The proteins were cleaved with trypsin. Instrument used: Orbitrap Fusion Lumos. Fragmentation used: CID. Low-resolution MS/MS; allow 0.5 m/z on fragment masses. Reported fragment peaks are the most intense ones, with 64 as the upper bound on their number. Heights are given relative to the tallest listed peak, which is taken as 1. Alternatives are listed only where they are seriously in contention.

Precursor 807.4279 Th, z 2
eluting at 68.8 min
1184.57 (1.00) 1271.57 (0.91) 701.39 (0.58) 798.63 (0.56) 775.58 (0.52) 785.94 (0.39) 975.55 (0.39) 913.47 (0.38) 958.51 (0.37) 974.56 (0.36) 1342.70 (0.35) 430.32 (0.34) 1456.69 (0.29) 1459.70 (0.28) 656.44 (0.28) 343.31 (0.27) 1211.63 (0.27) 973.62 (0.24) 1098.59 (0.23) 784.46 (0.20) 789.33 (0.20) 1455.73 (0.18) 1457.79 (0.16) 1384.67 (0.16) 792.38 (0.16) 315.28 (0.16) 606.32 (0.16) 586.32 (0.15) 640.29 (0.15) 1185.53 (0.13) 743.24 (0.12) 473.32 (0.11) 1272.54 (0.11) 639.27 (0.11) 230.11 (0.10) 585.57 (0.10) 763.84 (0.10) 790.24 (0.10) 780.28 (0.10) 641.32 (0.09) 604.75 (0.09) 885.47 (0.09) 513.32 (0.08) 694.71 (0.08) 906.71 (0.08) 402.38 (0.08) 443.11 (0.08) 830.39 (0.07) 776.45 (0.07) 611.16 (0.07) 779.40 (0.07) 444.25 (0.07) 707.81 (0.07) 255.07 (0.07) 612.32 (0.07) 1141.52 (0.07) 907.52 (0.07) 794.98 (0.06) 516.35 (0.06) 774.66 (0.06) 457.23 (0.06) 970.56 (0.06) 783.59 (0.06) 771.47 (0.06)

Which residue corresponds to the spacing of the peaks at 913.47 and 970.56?
Taking the difference yields 57.09, in agreement with glycine (G), residue mass 57.02.

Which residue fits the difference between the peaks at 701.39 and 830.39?
Observed 129.00, residue mass 129.04, matched to glutamate (E).

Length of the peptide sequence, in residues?
12 residues.

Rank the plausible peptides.
1. [+229.1629]-LSPEQEGQLMPR, 99%

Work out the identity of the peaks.
m/z 255.07: y2-NH3
m/z 315.28: a1
m/z 343.31: b1
m/z 402.38: a2
m/z 430.32: b2
m/z 516.35: y4
m/z 656.44: b4
m/z 701.39: y6
m/z 784.46: b5
m/z 798.63: prec-H2O^2
m/z 830.39: y7
m/z 885.47: a6
m/z 913.47: b6
m/z 958.51: y8
m/z 970.56: b7
m/z 1098.59: b8
m/z 1184.57: y10
m/z 1185.53: y10 13C
m/z 1211.63: b9
m/z 1271.57: y11
m/z 1272.54: y11 13C
m/z 1342.70: b10

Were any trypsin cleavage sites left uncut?
Missed sites: 0.

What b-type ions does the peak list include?
b1, b2, b4, b5, b6, b7, b8, b9 and b10.